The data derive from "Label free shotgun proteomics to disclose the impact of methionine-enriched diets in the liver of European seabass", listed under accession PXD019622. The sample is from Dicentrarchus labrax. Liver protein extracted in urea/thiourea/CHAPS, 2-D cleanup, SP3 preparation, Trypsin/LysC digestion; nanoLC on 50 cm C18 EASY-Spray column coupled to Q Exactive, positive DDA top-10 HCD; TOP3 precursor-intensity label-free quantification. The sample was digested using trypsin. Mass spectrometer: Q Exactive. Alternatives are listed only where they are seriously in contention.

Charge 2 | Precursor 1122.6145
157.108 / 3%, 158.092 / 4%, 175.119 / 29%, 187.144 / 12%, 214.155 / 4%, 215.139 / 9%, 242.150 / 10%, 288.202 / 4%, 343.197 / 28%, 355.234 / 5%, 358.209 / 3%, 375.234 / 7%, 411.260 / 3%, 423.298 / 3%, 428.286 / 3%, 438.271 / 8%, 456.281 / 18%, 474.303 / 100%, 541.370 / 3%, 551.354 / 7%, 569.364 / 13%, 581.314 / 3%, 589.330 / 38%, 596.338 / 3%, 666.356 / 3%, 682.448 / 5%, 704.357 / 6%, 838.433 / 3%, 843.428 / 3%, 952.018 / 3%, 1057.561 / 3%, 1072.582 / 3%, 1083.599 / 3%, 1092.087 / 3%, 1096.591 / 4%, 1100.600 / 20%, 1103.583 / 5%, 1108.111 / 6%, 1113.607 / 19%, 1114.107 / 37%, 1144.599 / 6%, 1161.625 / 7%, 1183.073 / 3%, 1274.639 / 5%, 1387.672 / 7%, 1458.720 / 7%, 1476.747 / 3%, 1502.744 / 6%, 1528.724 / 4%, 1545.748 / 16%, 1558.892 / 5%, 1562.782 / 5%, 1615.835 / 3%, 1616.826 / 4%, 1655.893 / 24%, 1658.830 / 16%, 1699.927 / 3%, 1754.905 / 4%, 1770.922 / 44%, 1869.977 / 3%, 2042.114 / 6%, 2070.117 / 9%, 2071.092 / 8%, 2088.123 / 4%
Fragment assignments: y1 +R at 175.119, y2 +L at 288.202, y3 +S at 375.234, y4 +V at 474.303, y5 +D at 589.330, y6 +D at 704.357, y10 at 1161.625, y10²⁺ at 581.314, y14 at 1562.782, y15²⁺ +L at 838.433, b2 +TL at 215.139, b3 +Q at 343.197, b4 +L at 456.281, b5 +L at 569.364, b6 +L at 682.448, b10 at 1083.599, b15 at 1655.893, b16 +D at 1770.922, b17 +V at 1869.977, b19 +SL at 2070.117, y1-H2O at 157.108, y1-NH3 at 158.092, y3-NH3 at 358.209, y7-NH3 at 843.428, y9-NH3 at 1057.561, y10-NH3 at 1144.599, y12-NH3 at 1387.672, y13-NH3 at 1458.720, y14-NH3 at 1545.748, y15-NH3 at 1658.830, b4-H2O at 438.271, b5-H2O at 551.354, a2 at 187.144, a4 at 428.286, a5 at 541.370, a19 at 2042.114, precursor-H2O²⁺ at 1113.607, precursor-NH3²⁺ at 1114.107, internal LQ-CO at 214.155, internal LQ at 242.150, internal LQL at 355.234
Candidates:
#1 TLQLLLSANESTLRDDVSLR 99%
Elemental formula: C95H166N28O34
Theoretical neutral mass: 2243.2121 Da
Precursor error: +1.0 ppm
Intensity explained: 84%
Bond coverage: 12 of 19
Species: Dicentrarchus labrax
Stretches of unproven order: T1-L2, S7-E10, S11-R14